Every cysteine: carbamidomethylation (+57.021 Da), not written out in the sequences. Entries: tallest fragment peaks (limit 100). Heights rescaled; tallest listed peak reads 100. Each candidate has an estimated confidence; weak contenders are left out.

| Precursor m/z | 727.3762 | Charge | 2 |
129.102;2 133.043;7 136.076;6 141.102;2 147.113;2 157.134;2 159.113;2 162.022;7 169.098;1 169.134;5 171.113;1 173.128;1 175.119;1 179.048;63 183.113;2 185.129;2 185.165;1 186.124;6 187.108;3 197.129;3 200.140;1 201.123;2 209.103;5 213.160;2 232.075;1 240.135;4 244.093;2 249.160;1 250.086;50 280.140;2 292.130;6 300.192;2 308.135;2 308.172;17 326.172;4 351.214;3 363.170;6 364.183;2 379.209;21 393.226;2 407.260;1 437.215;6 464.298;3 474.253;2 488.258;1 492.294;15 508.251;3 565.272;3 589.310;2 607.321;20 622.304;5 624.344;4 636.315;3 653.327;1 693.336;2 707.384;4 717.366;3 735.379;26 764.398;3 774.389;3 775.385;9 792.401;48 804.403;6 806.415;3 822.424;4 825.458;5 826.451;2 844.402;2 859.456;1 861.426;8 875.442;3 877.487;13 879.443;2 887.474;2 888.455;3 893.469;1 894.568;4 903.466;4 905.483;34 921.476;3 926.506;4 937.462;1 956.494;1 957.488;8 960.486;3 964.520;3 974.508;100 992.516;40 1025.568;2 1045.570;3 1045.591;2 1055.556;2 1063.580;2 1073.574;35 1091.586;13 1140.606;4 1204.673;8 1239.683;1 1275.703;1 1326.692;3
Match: VAHALDQGLSVIAC
Conf.: firm
Other candidates: none
Theoretical neutral mass: 1452.7395 Da
Intensity explained: 77%
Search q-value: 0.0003
From protein: Triosephosphate isomerase (g.35302, A0A1B6FCS1)
Protein positions: 112-125
Cleavage: one end was not made by the enzyme
Order not shown by the fragments: V1-A2
Marked peaks:
| m/z | ion |
|---|---|
| 133.043 | imm. C(cam) |
| 157.134 | internal-AL-CO |
| 159.113 | internal-SV-CO |
| 169.098 | internal-SV-H2O |
| 171.113 | b2 |
| 173.128 | internal-LS-CO |
| 179.048 | y1 |
| 183.113 | internal-LS-H2O |
| 185.129 | internal-AL |
| 185.165 | internal-VI-CO |
| 187.108 | internal-SV |
| 201.123 | internal-LS |
| 209.103 | internal-AH |
| 213.160 | internal-VI |
| 232.075 | y2-H2O |
| 244.093 | internal-DQ |
| 250.086 | y2 |
| 280.140 | internal-AHA |
| 300.192 | internal-LSV |
| 308.172 | b3 |
| 351.214 | a4 |
| 363.170 | y3 |
| 379.209 | b4 |
| 393.226 | internal-AHAL |
| 437.215 | internal-HALD |
| 464.298 | a5 |
| 492.294 | b5 |
| 589.310 | b6-H2O |
| 607.321 | b6 |
| 707.384 | a7 |
| 717.366 | b7-H2O |
| 735.379 | b7 |
| 774.389 | b8-H2O |
| 792.401 | b8 |
| 877.487 | a9 |
| 887.474 | b9-H2O |
| 888.455 | b9-NH3 |
| 905.483 | b9 |
| 964.520 | a10 |
| 974.508 | b10-H2O |
| 992.516 | b10 |
| 1073.574 | b11-H2O |
| 1091.586 | b11 |
| 1204.673 | b12 |
| 1275.703 | b13 |

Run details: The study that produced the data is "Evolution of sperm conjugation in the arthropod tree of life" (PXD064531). Sample conditions: organism: Cuerna striata; material: spermatostyles (pooled from several males); extract: SDS-PAGE gel slice, in-gel tryptic digest; fraction: gel slice 4. Digested with trypsin. Data acquired on Orbitrap Fusion Lumos.